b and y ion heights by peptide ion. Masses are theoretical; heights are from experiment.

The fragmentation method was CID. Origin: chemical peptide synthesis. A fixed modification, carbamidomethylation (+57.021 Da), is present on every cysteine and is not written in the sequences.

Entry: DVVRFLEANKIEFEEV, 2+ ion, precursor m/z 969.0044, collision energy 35
314.171 ... 1 = b3, 376.171 ... 1 = y3,
470.272 ... 13 = b4, 522.777 ... 1 = b9^2,
523.240 ... 5 = y4, 539.774 ... 2 = y9^2,
586.825 ... 5 = b10^2, 604.296 ... 1 = y10^2,
617.341 ... 13 = b5, 643.367 ... 13 = b11^2,
652.282 ... 6 = y5, 660.838 ... 3 = y11^2,
707.888 ... 17 = b12^2, 730.425 ... 59 = b6,
765.367 ... 6 = y6, 781.422 ... 10 = b13^2,
812.422 ... 7 = y13^2, 845.944 ... 24 = b14^2,
859.467 ... 100 = b7, 861.957 ... 5 = y14^2,
893.461 ... 14 = y7, 910.465 ... 51 = b15^2,
911.491 ... 40 = y15^2, 930.504 ... 55 = b8,
1007.504 ... 9 = y8, 1044.547 ... 72 = b9,
1078.542 ... 21 = y9, 1172.642 ... 64 = b10,
1207.584 ... 9 = y10, 1285.726 ... 64 = b11,
1320.668 ... 2 = y11, 1414.769 ... 36 = b12,
1467.737 ... 4 = y12, 1561.837 ... 4 = b13,
1690.880 ... 1 = b14

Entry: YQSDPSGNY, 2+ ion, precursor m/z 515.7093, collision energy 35
182.081 ... 29 = y1, 292.129 ... 16 = b2,
296.124 ... 8 = y2, 353.146 ... 9 = y3,
379.161 ... 13 = b3, 440.178 ... 6 = y4,
494.188 ... 100 = b4, 537.230 ... 76 = y5,
591.241 ... 10 = b5, 652.257 ... 12 = y6,
678.273 ... 20 = b6, 735.294 ... 16 = b7,
739.289 ... 4 = y7, 849.337 ... 58 = b8,
867.348 ... 2 = y8

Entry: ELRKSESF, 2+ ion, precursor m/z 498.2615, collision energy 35
166.086 ... 24 = y1, 243.134 ... 4 = b2,
253.118 ... 28 = y2, 299.148 ... 3 = y5^2,
307.685 ... 2 = b5^2, 372.206 ... 9 = b6^2,
377.198 ... 4 = y6^2, 399.235 ... 9 = b3,
415.722 ... 47 = b7^2, 433.740 ... 100 = y7^2,
469.193 ... 3 = y4, 527.330 ... 8 = b4,
597.288 ... 8 = y5, 614.362 ... 6 = b5,
743.405 ... 22 = b6, 753.389 ... 19 = y6,
830.437 ... 10 = b7, 866.473 ... 15 = y7

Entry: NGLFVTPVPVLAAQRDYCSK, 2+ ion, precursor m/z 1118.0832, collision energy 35
432.224 ... 8 = b4, 531.293 ... 5 = b5,
557.239 ... 16 = y4, 632.340 ... 5 = b6,
672.266 ... 5 = y5, 729.393 ... 3 = b7,
802.417 ... 29 = y14^2, 828.461 ... 13 = b8,
852.941 ... 45 = y15^2, 902.475 ... 18 = y16^2,
956.425 ... 8 = y7, 976.009 ... 55 = y17^2,
1001.514 ... 8 = b18^2, 1024.583 ... 11 = b10,
1027.463 ... 13 = y8, 1032.551 ... 11 = y18^2,
1045.030 ... 11 = b19^2, 1061.062 ... 8 = y19^2,
1098.500 ... 16 = y9, 1211.584 ... 16 = y10,
1279.741 ... 8 = b13, 1407.799 ... 71 = b14,
1506.773 ... 5 = y13, 1603.826 ... 100 = y14,
1678.927 ... 13 = b16, 1704.874 ... 50 = y15,
1803.942 ... 5 = y16, 1841.991 ... 3 = b17,
1951.011 ... 3 = y17

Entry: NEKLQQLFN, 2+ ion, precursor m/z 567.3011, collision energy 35
243.140 ... 3 = b4^2, 244.093 ... 12 = b2,
280.129 ... 44 = y2, 371.198 ... 8 = b6^2,
372.188 ... 20 = b3, 393.213 ... 30 = y3,
427.740 ... 31 = b7^2, 485.272 ... 36 = b4,
501.274 ... 100 = b8^2, 510.280 ... 11 = y8^2,
521.272 ... 73 = y4, 613.330 ... 78 = b5,
649.330 ... 23 = y5, 741.389 ... 53 = b6,
762.414 ... 20 = y6, 854.473 ... 86 = b7,
890.509 ... 36 = y7, 1001.541 ... 67 = b8